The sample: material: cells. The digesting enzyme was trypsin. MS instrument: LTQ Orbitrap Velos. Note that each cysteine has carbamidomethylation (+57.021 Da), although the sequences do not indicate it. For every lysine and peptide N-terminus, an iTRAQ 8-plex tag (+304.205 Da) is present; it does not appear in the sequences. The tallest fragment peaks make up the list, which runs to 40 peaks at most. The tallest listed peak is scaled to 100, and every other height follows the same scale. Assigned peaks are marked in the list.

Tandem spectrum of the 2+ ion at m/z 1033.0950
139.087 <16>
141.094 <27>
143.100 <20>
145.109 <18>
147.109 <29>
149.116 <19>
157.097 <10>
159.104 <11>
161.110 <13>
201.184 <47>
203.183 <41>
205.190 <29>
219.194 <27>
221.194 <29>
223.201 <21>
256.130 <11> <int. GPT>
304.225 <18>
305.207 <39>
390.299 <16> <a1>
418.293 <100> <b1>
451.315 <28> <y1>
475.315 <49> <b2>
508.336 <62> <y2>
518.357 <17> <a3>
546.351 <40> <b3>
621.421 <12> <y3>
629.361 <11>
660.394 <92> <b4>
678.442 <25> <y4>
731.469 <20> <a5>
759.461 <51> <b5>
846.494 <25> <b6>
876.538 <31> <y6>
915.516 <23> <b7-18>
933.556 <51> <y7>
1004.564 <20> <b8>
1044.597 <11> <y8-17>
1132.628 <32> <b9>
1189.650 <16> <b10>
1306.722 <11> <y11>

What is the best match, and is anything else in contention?
LGANVSSAQGPTGLGK
Chance of being right: 0.99

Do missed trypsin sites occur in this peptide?
No missed cleavages.

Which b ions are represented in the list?
b1, b2, b3, b4, b5, b6, b8, b9 and b10.